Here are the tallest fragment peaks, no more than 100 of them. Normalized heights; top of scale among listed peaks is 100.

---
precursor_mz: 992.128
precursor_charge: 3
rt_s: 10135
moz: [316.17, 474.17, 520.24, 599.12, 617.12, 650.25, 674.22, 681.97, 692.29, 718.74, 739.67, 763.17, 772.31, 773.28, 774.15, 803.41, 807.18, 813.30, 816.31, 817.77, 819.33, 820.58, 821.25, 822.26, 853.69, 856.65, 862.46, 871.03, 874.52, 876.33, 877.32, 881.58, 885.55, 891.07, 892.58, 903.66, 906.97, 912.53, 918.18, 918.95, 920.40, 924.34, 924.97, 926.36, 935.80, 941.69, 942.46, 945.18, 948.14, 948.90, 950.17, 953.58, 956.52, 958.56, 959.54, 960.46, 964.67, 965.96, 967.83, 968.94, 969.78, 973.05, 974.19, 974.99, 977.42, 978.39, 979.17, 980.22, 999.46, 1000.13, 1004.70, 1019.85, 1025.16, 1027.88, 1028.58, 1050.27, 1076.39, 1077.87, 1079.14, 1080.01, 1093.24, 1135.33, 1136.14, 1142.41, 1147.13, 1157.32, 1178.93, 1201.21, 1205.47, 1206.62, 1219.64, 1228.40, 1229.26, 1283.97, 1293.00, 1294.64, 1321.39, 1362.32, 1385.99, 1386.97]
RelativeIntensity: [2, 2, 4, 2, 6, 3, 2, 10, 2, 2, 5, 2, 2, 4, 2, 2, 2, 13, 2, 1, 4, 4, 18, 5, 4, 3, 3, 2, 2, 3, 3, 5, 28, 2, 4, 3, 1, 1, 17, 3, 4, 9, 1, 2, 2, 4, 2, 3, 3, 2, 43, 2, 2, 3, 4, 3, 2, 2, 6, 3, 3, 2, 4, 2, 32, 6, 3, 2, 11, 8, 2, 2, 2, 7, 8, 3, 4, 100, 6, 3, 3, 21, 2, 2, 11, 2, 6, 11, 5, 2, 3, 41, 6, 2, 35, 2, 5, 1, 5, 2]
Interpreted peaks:
520.24 → y5
821.25 → y8 +DSV
920.40 → y9 +V
977.42 → y10 +G
1076.39 → y11 +V
1205.47 → y12 +E
474.17 → b2 +[TMT6plex]-ED
681.97 → b8^2
885.55 → b11^2 +DYE
950.17 → b12^2 +E
999.46 → b13^2 +V
1077.87 → b15^2 +GV
1135.33 → b16^2 +D
1228.40 → b18^2 +SV
1293.00 → b19^2 +E
822.26 → y8 13C
978.39 → y10 13C
1206.62 → y12 13C
Interpretation: [TMT6plex]-EDM[Oxidation]AALEK[TMT6plex]DYEEVGVDSVEGEGE
Assignment confidence: 99%
Calculated mass: 2973.3691 Da | Matched intensity: 56% | Residues the ladder does not order: E1-D2, M3-K8, D9-E11, S17-V18, G20-E23

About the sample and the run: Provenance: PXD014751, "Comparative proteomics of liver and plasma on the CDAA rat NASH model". The sample under study is from Rattus norvegicus. Rats were fed a choline-deficient L-amino acid-defined (CDAA) diet with cholesterol to induce NASH or a choline-supplemented (CSAA) control diet, and liver and plasma were profiled by TMT proteomics at 12 weeks to find fibrosis-predictive plasma biomarkers. Healthy and diseased animals were distributed equally across TMT plexes, and the results were integrated with liver RNA-Seq and histology. Sample details: strain: Han Wistar (RjHan:WI); time: 12 weeks on diet; diet: CDAA and CSAA animals mixed in one TMT plex. Proteolysis was carried out with trypsin. These are CID spectra acquired on Orbitrap Fusion Lumos. MS2 resolution: low (0.5 m/z tolerance).